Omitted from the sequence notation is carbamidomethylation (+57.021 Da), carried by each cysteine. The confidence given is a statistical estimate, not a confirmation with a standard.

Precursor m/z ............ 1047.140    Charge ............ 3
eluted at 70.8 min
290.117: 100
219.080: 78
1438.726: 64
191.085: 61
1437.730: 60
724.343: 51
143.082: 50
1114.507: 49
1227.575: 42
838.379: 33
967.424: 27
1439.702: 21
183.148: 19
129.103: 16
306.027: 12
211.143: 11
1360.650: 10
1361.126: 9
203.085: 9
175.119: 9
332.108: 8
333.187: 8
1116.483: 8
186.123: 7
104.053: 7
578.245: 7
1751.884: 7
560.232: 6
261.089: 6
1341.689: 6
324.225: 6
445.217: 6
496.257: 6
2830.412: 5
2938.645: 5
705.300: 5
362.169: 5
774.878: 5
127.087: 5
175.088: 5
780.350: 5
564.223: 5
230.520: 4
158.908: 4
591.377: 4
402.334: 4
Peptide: SMAMSEDFVMEMGKQPIIFENPMYSAR 90%
PTMs: none; Molecular formula: C136H211N33O42S5; Monoisotopic mass: 3138.3993 Da; Cleavages seen: 11 of 26; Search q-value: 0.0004; Protein: Low-density lipoprotein receptor-related protein 2 (LRP2, P98164); Protein's organism: Homo sapiens; Precursor neutral mass: 3138.398 Da; Order not fixed by the main ion series: S1-M2, M4-Q15, P16-I17, P22-M23, S25-A26
Explained peaks: b3 at 290.12; b2 at 219.08; y12 iso1 at 1438.73; a2 at 191.09; y12 at 1437.73; y6 at 724.34; y9 at 1114.51; y10 at 1227.58; y7 at 838.38; y8 at 967.42; int. PI-CO at 183.15; int. PI at 211.14; int. MA at 203.09; y1 at 175.12; int. SED at 332.11; y3 at 333.19; int. GK at 186.12; M immonium at 104.05; int. ME at 261.09; y4 at 496.26; int. DFV at 362.17; y13-NH3++ at 774.88; int. MA-CO at 175.09

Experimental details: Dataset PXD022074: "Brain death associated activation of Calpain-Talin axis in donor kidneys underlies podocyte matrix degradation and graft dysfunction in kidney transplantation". Derived from Homo sapiens. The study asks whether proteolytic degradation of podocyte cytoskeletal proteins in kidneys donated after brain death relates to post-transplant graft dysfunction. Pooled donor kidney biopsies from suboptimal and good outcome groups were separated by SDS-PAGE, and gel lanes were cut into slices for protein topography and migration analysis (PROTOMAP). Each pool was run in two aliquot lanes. Proteins were proteolysed with trypsin. The spectra were recorded on Q Exactive HF.